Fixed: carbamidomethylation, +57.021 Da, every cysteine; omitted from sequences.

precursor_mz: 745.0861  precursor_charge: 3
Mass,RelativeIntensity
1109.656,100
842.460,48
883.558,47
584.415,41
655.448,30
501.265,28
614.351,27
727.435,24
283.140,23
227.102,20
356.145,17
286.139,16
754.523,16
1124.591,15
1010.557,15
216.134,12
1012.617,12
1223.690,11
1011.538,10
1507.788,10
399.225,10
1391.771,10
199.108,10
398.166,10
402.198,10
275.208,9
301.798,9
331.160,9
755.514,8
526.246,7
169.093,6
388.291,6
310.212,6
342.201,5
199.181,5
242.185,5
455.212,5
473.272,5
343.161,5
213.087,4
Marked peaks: y10 (1109.656) | b8 (842.460) | y8 (883.558) | y5 (584.415) | y6 (655.448) | b5 (501.265) | b6 (614.351) | b7 (727.435) | int. PAN (283.140) | int. PE (227.102) | int. PEE (356.145) | int. DAV (286.139) | y7 (754.523) | b11 (1124.591) | b10 (1010.557) | b2 (216.134) | y11 (1223.690) | int. DAVI (399.225) | y13 (1391.771) | b2-NH3 (199.108) | int. DPAN (398.166) | b4 (402.198) | y2 (275.208) | b3 (331.160) | int. PEEVA (526.246) | y3 (388.291) | int. PVL (310.212) | int. IID (342.201) | int. LK (242.185) | int. PEEV (455.212) | a5 (473.272) | int. DP (213.087)
Match: SKDAVIIDPANPEEVAPVLKK
Assignment confidence: 99%
Modified residues: none
Elemental formula: C100H169N25O32
Monoisotopic mass: 2232.2365 Da
Error: -0.0 ppm
Bond coverage: 15 of 20
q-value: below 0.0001
Source protein: hydroxyacylglutathione hydrolase (SMACR_02597, A0A8S9A722)
Protein positions: 50-70
Species: Sordaria macrospora
Measured neutral mass: 2232.236 Da
Stretches of unproven order: S1-K2, P9-A10, P12-E13, P17-V18

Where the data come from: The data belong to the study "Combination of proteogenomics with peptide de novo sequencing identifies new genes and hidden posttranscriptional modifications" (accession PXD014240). Taxon: Sordaria macrospora. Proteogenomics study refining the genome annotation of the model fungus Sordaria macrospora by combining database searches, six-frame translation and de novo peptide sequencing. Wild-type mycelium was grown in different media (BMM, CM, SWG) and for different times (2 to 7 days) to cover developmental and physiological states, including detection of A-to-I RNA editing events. Sample conditions: strain: R19027 (wild type); genotype: wild type; genome: PRJNA391581; material: mycelium; time: 7 days; medium: BMM liquid medium; method: trypsin digestion, pH 8. Digest: trypsin.